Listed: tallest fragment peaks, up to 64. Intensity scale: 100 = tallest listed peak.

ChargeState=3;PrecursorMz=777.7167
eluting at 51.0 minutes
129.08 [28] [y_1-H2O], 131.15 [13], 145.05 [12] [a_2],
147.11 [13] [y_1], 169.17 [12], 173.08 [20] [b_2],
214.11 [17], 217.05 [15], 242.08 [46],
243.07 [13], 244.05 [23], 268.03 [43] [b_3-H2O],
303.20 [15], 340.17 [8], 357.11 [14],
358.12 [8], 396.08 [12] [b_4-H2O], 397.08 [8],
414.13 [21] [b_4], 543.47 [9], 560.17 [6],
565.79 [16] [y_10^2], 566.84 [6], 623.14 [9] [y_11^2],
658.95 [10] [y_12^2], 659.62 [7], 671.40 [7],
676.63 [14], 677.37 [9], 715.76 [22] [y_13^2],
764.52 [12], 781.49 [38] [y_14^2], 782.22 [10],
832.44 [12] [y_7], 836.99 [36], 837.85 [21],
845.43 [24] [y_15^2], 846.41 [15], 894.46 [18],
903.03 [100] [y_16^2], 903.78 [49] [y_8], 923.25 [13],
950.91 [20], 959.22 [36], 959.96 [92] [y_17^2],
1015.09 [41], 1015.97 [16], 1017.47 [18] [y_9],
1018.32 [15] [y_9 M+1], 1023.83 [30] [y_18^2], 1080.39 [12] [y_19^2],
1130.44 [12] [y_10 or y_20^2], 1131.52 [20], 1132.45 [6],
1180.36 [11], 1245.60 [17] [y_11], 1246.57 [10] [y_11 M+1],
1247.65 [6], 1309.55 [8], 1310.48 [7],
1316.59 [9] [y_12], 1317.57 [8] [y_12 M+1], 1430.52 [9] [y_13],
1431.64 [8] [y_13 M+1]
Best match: ATLQIDQMNADLNAERSNAQK (confident, 99%)
Mods: none | Formula: C94H159N31O36S | Explained intensity: 55% | Protein: Myosin-9 (myh9.S, A0A1L8GGP5) | Residues: 1755-1775 | Species: Xenopus laevis | Measured neutral mass: 2330.128 Da | Order not fixed by the main ion series: A1-T2, E15-Q20

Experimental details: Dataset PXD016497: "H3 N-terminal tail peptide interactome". Source organism: Xenopus laevis. Proteins were cut into peptides with trypsin. The mass spectrometer used was Orbitrap Fusion, with HCD as the fragmentation method. Low-resolution MS/MS; allow 0.5 m/z on fragment masses.